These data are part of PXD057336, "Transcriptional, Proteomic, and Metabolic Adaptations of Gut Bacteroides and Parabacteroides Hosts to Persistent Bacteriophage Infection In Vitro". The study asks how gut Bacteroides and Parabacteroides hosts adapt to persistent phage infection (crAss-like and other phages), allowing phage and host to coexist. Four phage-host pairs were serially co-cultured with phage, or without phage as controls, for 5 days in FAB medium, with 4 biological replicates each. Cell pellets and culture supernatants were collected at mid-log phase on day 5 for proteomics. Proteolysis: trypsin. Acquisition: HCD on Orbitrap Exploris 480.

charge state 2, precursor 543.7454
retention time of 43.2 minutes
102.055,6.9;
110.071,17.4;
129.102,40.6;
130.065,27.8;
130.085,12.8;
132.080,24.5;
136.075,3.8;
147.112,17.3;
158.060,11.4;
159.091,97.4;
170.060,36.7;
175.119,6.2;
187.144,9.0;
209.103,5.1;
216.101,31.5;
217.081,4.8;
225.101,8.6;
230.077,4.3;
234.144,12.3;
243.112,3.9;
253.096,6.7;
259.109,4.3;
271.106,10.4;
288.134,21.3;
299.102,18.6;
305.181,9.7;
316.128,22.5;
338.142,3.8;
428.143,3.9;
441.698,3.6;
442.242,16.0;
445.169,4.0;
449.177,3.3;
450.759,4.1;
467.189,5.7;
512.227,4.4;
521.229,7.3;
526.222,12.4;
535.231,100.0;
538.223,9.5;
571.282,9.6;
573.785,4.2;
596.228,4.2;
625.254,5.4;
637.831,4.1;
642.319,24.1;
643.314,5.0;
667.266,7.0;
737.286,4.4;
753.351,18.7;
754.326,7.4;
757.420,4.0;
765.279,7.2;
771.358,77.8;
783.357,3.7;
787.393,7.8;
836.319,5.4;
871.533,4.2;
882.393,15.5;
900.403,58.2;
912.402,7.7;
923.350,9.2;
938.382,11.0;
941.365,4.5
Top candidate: WEEAEHASK 99%
PTMs: none
Calculated monoisotopic mass: 1085.4778 Da
Precursor mass error: -1.4 ppm
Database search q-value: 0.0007
Measured neutral mass: 1085.476 Da
Residues whose order the peaks leave open: none
Peak annotations: p-NH3 2+ = 535.231; imm. W = 159.091; y7 = 771.358; y8 = 900.403; y1-H2O = 129.102; y6 = 642.319; b2 = 316.128; a2 = 288.134; y7-H2O = 753.351; imm. H = 110.071; y1 = 147.112; y4 = 442.242; y8-H2O = 882.393; y1-NH3 = 130.085; y2 = 234.144; y3 = 305.181; y5 = 571.282; imm. E = 102.055; int. EAEH = 467.189; int. HA = 209.103; b3 = 445.169; int. AEH = 338.142; y8-H2O 2+ = 441.698